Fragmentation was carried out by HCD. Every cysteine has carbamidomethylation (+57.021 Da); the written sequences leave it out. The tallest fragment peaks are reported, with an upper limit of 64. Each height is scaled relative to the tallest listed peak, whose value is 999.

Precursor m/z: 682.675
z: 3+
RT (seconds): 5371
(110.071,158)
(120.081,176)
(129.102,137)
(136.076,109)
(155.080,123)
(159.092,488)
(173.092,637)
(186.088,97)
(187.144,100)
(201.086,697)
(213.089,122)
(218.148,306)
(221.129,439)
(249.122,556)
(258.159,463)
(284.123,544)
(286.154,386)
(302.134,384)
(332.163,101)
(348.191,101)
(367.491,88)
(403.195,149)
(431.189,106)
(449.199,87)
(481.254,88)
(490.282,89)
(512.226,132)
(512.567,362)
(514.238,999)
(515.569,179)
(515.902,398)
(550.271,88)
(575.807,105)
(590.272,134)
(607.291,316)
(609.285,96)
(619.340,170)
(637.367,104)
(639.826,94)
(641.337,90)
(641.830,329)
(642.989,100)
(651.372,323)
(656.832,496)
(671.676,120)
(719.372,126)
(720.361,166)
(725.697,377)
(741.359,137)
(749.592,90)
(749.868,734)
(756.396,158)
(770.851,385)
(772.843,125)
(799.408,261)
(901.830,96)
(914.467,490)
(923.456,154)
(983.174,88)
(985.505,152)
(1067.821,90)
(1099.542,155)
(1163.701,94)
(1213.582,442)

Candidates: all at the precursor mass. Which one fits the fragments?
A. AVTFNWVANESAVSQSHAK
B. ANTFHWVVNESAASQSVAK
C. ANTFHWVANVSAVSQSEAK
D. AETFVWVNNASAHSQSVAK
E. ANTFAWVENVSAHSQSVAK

D, i.e. AETFVWVNNASAHSQSVAK. b and y ions that find a matching peak: 3 for A, 3 for B, 2 for C, 16 for D and 5 for E.

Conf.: 99%
Fragment assignments:
  218.148 y2
  619.340 y6
  756.396 y7
  914.467 y9
  985.505 y10
  1099.542 y11
  550.271 y11^2
  1213.582 y12
  607.291 y12^2
  656.832 y13^2
  749.868 y14^2
  799.408 y15^2
  923.456 y17^2
  201.086 b2
  302.134 b3
  449.199 b4
  129.102 y1-H2O
  741.359 y14-NH3^2
  284.123 b3-H2O
  431.189 b4-H2O
  173.092 a2
  186.088 internal NA
  221.129 internal TF-CO
  249.122 internal TF
  258.159 internal VW-CO
  286.154 internal VW
  348.191 internal TFV
  514.238 internal WVNN
  110.071 imm H
  120.081 imm F
  159.092 imm W